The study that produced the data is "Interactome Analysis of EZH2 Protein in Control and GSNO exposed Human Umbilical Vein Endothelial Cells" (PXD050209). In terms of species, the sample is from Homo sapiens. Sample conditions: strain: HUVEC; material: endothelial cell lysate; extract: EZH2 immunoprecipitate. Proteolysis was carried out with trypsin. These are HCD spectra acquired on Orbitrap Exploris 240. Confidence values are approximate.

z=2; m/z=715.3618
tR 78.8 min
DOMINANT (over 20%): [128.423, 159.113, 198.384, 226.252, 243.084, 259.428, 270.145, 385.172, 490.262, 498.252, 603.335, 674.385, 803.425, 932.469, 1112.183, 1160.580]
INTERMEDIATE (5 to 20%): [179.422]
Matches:
1. (fo)-LQDLEEALQQSK [90%]
PTMs: formylation on the N-terminus
Intensity explained: 62%
Cleavages seen: 6 of 11
Protein match: Keratin, type II cytoskeletal 1b (KRT77, Q7Z794)
Neutral mass: 1428.709 Da
Order not shown by the fragments: L1-Q2, A7-L8, Q9-K12
Explained peaks:
- b2, 270.145
- b3, 385.172
- y4, 490.262
- b4, 498.252
- y6, 674.385
- y7, 803.425
- y8, 932.469
- y10, 1160.580